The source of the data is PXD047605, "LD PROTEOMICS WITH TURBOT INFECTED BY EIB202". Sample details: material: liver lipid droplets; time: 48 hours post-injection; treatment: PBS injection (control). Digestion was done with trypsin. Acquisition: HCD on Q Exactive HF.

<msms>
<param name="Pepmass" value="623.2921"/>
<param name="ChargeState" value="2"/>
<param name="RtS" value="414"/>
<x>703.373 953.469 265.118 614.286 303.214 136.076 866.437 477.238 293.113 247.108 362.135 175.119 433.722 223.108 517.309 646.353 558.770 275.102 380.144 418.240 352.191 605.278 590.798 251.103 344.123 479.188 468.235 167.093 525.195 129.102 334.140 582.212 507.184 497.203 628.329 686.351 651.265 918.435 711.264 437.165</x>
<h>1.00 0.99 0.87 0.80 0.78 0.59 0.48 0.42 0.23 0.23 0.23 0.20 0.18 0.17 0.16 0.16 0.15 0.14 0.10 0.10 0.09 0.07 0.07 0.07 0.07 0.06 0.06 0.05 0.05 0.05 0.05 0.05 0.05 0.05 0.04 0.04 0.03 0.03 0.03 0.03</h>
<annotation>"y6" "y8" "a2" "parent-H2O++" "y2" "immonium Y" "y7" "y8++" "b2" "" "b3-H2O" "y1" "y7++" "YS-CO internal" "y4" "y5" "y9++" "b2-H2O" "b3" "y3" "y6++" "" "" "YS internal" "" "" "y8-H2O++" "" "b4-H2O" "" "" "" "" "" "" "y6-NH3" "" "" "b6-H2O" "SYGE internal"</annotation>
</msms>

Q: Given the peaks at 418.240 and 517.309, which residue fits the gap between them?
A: Subtraction gives 99.069, which matches the residue mass of valine (V) (99.068).

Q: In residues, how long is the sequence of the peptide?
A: It contains 10 residues.

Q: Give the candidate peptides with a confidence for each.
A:
  EYSYGEVDKR (confident, 99%)

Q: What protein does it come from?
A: long-chain-fatty-acid--CoA ligase (zgc:101540, A0A8D3CS82), residues 180 to 189; the same sequence is also encoded elsewhere (other genes: 1).